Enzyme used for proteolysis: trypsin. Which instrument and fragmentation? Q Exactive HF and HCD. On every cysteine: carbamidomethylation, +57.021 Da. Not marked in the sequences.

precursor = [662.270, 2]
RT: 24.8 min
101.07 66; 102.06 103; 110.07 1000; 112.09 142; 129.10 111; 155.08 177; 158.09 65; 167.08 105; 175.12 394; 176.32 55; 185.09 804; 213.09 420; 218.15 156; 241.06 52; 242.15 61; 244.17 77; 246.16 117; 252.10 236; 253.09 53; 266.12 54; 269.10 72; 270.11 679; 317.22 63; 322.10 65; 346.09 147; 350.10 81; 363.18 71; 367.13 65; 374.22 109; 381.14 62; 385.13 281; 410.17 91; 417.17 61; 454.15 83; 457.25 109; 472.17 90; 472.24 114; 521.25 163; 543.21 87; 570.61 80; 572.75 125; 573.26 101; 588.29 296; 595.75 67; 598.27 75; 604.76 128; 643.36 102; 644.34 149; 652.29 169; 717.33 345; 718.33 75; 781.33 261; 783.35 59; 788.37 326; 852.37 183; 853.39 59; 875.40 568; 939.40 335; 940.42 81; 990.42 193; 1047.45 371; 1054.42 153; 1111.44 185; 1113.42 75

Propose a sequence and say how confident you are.
DPGDSAEMM(ox)QAR (95%); or DPGDSAEM(ox)MQAR (5%)
The fragments leave the site open.

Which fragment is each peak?
101.07  imm Q
102.06  imm E
112.09  imm R-NH3
155.08  internal-PG
158.09  y1-NH3
175.12  y1
185.09  a2
213.09  b2
246.16  y2
252.10  b3-H2O
270.11  b3
367.13  b4-H2O
374.22  y3
385.13  b4
454.15  b5-H2O
457.25  y4-CH4SO
472.17  b5
521.25  y4
543.21  b6
572.75  y11-CH4SO^2
588.29  y5-CH4SO
595.75  y11-H2O^2
604.76  y11^2
652.29  y5
717.33  y6-CH4SO
781.33  y6
788.37  y7-CH4SO
852.37  y7
875.40  y8-CH4SO
939.40  y8
1047.45  y10-CH4SO
1054.42  y9
1111.44  y10

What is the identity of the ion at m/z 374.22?
The annotation at m/z 374.22 is y3, which stands for the last 3 residues (QAR), charge 1+.

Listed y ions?
y1, y2, y3, y4, y5, y6, y7, y8, y9, y10 and y11.

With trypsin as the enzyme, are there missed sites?
Count: 0.